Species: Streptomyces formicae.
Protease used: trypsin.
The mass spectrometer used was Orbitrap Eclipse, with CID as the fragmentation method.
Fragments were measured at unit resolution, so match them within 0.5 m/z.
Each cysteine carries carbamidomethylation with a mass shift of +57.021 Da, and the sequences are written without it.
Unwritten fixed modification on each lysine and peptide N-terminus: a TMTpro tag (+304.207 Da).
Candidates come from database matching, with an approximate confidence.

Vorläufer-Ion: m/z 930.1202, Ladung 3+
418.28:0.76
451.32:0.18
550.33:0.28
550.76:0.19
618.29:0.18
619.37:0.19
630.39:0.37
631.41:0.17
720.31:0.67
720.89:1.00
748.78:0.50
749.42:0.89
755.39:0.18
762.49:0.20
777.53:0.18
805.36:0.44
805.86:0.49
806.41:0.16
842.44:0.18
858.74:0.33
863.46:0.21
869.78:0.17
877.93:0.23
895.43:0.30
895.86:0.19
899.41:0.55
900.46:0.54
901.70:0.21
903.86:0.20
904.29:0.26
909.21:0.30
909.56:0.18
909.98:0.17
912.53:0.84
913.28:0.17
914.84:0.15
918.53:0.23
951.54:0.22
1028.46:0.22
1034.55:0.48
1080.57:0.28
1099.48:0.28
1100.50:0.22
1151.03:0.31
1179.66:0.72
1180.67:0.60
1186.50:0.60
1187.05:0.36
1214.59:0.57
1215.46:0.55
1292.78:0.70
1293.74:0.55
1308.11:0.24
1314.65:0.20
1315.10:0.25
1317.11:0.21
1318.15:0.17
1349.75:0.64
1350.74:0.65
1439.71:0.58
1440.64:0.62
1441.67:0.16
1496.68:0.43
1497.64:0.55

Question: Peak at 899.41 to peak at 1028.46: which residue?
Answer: The gap equals 129.05 and corresponds to glutamate (E), which has a residue mass of 129.04.

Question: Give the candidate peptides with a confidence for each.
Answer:
1. IPDFSSIDLGPGADAEGSHEQWR	0.99

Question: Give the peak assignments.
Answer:
y4	618.29
y5 +H	755.39
y6 +S	842.44
y7 +G	899.41
y8 +E	1028.46
y9 +A	1099.48
y9++	550.33
y10 +D	1214.59
y13 +PGA	1439.71
y13++	720.31
y14 +G	1496.68
y14++	748.78
y15++ +L	805.86
y22++	1186.50
b1 +I	418.28
b3 +PD	630.39
b4 +F	777.53
b6 +SS	951.54
b8 +ID	1179.66
b9 +L	1292.78
b10 +G	1349.75
b20++	1151.03
b22++ +QW	1308.11
b3 M+1	631.41
y9 M+1	1100.50
b8 M+1	1180.67
y10 M+1	1215.46
b9 M+1	1293.74
b10 M+1	1350.74
y13 M+1	1440.64

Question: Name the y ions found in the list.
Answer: y4, y5, y6, y7, y8, y9, y10, y13, y14, y15 and y22.

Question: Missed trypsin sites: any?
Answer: None.

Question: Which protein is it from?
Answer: methylmalonyl-CoA mutase (KY5_0406, A0A291Q1Q7), residues 3 to 25.